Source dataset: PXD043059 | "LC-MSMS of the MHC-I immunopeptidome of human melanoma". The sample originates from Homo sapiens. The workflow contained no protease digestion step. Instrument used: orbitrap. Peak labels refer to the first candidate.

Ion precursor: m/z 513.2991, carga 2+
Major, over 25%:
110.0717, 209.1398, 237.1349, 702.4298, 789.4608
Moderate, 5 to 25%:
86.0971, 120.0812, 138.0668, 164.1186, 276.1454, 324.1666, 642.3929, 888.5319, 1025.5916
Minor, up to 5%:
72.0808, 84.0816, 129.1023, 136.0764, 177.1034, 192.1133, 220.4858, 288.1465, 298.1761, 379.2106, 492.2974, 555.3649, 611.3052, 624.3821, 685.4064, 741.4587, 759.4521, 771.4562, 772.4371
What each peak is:
379.21,y3
492.30,y4
702.43,y6
789.46,y7
888.53,y8
237.13,b2
324.17,b3
685.41,y6-NH3
771.46,y7-H2O
772.44,y7-NH3
209.14,a2
1025.59,precursor
298.18,SPL internal
72.08,immonium V
86.10,immonium L/I
110.07,immonium H
120.08,immonium F
Call: HVSPLIGRF
Est. probability: 99%
Other possibilities: none close
PTMs: none
Elemental formula: C48H76N14O11
Monoisotopic mass: 1024.5818 Da
Precursor error: +1.8 ppm
Bonds covered: 5 of 8
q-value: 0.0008
Protein match: Sideroflexin-1 (SFXN1, Q9H9B4)
Stretches of unproven order: P4-L5, G7-F9